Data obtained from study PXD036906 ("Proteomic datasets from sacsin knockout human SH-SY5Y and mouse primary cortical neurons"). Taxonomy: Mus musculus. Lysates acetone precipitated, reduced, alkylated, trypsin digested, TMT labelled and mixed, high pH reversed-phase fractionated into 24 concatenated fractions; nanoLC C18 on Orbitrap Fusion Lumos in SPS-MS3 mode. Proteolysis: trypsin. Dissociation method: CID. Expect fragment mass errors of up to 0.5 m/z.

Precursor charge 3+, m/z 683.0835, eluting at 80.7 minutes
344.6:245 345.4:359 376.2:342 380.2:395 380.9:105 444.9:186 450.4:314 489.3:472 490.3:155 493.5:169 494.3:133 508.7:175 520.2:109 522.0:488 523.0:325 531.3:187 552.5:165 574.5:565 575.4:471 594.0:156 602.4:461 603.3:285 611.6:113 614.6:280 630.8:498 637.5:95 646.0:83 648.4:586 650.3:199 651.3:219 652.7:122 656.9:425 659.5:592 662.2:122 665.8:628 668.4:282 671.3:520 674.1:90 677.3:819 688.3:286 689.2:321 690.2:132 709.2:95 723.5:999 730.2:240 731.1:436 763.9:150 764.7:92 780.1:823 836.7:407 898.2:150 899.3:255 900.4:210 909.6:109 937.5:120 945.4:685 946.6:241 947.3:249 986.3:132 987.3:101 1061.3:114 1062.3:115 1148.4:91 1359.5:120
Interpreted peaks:
  376.2 y1+ +K(+229.16)
  489.3 y2+ +L
  602.4 y3+ +L
  730.2 y4+ +Q
  380.2 b3++ +(+229.16)-GK(+229.16)D
  444.9 b4++ +E
  508.7 b5++ +Q
  552.5 b6++ +S
  659.5 b8++ +TL
  723.5 b9++ +Q
  780.1 b10++ +L
  836.7 b11++ +L
  650.3 b8-H2O++
  677.3 precursor-H2O+++
  490.3 y2+ isotope
Top candidate: (+229.16)-GK(+229.16)DEQSTLQLLK(+229.16) (confidence 99%)
Formula: C82[13C]12H162N19[15N]3O27; Calculated monoisotopic mass: 2046.2293 Da; Explained intensity: 35%; Backbone bonds with an ion: 8 of 11; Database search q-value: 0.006; Protein: Spectrin beta chain (Sptbn4, Q8VIE5); Protein positions: 1646-1657; Organism: Mus musculus; Measured neutral mass: 2046.229 Da